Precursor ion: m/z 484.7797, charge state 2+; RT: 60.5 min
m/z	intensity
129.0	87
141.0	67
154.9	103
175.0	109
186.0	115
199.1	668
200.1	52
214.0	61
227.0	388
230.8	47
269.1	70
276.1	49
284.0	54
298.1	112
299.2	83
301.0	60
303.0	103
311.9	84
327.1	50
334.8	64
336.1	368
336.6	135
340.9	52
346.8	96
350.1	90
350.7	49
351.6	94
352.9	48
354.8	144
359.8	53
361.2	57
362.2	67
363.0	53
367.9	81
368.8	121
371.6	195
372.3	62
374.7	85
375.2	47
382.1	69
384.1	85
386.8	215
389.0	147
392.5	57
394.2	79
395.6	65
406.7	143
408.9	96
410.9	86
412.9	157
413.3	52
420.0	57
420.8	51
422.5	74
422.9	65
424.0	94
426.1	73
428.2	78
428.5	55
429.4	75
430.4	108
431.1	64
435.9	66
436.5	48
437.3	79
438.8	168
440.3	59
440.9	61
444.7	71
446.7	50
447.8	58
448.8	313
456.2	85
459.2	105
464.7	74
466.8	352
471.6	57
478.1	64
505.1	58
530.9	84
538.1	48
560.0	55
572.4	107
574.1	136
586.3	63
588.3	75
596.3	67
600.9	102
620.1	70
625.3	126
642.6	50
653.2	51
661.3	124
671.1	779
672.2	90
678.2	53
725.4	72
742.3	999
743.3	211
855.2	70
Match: LIAPDNGLR
Confidence: almost certain
Next best: none in contention
Error: -0.2 ppm
Intensity explained: 36%
Protein: Aldehyde dehydrogenase family protein (H16_A0745, Q0KDM8)
Location: 11-19
Organism: Cupriavidus necator
Precursor neutral mass: 967.545 Da
Order not shown by the fragments: N6-L8
Ion assignments: y1 at 175.0; y4 at 459.2; y5 at 574.1; y6 at 671.1; y6++ at 336.1; y7 at 742.3; y7++ at 371.6; b2 at 227.0; b3 at 298.1; a2 at 199.1; y6 isotope at 672.2; y7 isotope at 743.3

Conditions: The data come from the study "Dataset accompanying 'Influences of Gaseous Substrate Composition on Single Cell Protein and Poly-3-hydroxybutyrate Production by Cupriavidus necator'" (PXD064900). Sample species: Cupriavidus necator H16. The sample: strain: H16 (ATCC 17699); material: cell pellet; medium: defined minimal medium DSM 55 modified. Peptides were generated by digestion with trypsin. Instrument of acquisition: Orbitrap Fusion Lumos. MS2 resolution: low (0.5 m/z tolerance).